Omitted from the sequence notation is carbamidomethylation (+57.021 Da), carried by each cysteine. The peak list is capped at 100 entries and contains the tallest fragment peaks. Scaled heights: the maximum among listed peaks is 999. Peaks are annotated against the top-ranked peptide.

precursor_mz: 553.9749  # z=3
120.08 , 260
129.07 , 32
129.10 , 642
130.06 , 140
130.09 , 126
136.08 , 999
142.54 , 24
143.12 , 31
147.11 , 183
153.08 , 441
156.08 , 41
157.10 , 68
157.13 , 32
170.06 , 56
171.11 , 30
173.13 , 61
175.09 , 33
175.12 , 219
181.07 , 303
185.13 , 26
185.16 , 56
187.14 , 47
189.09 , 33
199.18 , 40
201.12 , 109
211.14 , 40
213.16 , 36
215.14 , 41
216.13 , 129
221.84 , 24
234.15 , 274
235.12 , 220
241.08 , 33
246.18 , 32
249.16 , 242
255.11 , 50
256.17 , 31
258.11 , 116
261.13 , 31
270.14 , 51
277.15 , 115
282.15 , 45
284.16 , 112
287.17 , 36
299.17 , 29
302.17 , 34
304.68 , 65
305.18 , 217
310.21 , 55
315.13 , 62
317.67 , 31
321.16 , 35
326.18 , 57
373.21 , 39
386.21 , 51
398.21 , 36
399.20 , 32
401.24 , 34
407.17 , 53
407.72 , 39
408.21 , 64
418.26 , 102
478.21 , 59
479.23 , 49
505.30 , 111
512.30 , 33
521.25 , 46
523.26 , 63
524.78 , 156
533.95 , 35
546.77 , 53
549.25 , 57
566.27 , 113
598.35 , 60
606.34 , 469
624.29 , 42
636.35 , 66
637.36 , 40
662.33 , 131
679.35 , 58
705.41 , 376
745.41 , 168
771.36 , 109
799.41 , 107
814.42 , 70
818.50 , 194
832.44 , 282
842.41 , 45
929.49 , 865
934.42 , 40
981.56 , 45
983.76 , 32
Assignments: 147.11 is y1, 234.15 is y2, 305.18 is y3, 418.26 is y4, 505.30 is y5, 606.34 is y6, 705.41 is y7, 818.50 is y8, 981.56 is y9, 181.07 is b1, 566.27 is b5, 679.35 is b6, 842.41 is b7, 129.10 is y1-H2O, 130.09 is y1-NH3, 216.13 is y2-H2O, 287.17 is y3-H2O, 401.24 is y4-NH3, 201.12 is y4-NH3^2, 407.17 is b3-NH3, 478.21 is b4-NH3, 549.25 is b5-NH3, 662.33 is b6-NH3, 153.08 is a1, 814.42 is a7, 157.13 is int AI-CO, 185.13 is int AI, 185.16 is int LV-CO, 189.09 is int TS, 213.16 is int LV, 249.16 is int IY-CO, 256.17 is int AAI, 258.11 is int DAA, 277.15 is int IY, 284.16 is int TSL-H2O, 302.17 is int TSL, 373.21 is int TSLA, 136.08 is immonium Y
Peptide: [Carbamyl]-HKDAAIYLVTSLASK [99%]
Modified residues: carbamylation on the N-terminus
Calculated monoisotopic mass: 1658.8992 Da
Precursor error: +2.2 ppm
Cleavages seen: 11 of 14
Protein: Exportin-2 (CSE1L, P55060)
Neutral mass: 1658.903 Da

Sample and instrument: The sample was prepared from Homo sapiens. Recorded for this sample: material: lung tissue; clinical group: lung squamous cell carcinoma tumor; method: label-free LC-MS/MS, Q Exactive, basic reversed-phase fractionation; fraction: bRPLC fraction 09. The protein sample was treated with trypsin for digestion. Ion dissociation was performed by HCD.